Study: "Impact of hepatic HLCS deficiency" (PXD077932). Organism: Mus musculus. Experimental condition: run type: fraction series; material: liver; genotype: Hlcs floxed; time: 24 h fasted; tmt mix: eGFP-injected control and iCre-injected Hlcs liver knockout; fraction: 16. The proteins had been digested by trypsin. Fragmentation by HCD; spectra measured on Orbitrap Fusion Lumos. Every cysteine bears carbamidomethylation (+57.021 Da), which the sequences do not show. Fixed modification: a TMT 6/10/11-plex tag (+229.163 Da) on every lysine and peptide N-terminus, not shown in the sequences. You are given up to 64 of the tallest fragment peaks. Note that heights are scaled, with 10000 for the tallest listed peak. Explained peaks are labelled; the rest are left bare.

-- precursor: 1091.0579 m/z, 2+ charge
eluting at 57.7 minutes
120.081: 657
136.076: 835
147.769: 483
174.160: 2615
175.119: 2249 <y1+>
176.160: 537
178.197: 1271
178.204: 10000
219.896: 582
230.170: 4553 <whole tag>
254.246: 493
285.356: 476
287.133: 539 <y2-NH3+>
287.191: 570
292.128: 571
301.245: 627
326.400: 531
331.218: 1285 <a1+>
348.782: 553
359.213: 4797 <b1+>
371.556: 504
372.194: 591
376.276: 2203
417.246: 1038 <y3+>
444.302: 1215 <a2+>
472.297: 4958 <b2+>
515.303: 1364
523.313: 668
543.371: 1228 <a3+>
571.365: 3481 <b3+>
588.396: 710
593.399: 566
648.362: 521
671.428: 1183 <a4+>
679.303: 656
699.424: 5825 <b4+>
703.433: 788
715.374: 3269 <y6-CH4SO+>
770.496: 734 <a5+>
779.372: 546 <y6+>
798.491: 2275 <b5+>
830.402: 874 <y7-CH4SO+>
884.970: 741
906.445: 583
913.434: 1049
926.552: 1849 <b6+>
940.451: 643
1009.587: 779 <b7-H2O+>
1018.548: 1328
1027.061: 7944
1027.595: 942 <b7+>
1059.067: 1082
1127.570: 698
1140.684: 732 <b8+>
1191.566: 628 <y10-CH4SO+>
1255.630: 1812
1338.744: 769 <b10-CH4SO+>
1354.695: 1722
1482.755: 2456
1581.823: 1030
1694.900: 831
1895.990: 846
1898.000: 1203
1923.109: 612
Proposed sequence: ELVQVQTLM(+15.99)DNM(+15.99)TLER
ID confidence: 0.99
Modifications: oxidation on M9 and oxidation on M12 | Chemical formula: C88[13C]4H158N23[15N]O32S2 | Mass error: -0.3 ppm | Cleavages seen: 11 of 15 | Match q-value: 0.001 | Taxon: Mus musculus | Precursor neutral mass: 2180.101 Da | Order taken from the database: M9-D10, N11-T13, L14-E15